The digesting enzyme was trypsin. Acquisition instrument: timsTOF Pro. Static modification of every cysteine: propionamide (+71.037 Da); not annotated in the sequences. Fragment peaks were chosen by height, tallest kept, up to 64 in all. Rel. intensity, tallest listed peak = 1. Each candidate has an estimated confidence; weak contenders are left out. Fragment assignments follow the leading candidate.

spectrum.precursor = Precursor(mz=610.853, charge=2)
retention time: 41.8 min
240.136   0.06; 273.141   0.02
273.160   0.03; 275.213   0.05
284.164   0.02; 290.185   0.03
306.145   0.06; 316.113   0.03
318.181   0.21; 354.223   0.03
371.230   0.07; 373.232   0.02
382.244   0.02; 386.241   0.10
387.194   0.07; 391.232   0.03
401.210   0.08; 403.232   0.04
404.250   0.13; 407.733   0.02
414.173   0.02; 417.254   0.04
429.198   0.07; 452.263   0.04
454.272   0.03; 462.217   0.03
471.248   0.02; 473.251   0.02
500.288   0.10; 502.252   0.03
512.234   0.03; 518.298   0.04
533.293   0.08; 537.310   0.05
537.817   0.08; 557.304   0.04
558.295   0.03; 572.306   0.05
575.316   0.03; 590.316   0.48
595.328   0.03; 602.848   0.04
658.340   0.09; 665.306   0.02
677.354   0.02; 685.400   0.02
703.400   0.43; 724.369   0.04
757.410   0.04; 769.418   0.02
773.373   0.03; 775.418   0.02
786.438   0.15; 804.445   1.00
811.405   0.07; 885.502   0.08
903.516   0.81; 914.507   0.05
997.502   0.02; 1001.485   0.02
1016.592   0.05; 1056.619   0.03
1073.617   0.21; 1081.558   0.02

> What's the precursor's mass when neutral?
It is 1219.691 Da, since (m/z − 1.00728) × 2 gives that value.

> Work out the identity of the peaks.
290.185 is a3; 316.113 is internal GEE; 318.181 is b3; 371.230 is internal GIVT; 386.241 is y3-H2O; 404.250 is y3; 417.254 is b4; 429.198 is internal IGEE; 452.263 is y8^2+; 500.288 is b5-H2O; 518.298 is b5; 533.293 is y4; 537.310 is y10^2+; 572.306 is y5-H2O; 590.316 is y5; 703.400 is y6; 786.438 is y7-H2O; 804.445 is y7; 885.502 is y8-H2O; 903.516 is y8; 1016.592 is y9; 1073.617 is y10

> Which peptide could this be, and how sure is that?
#1 FGIVTIGEEKK [99%]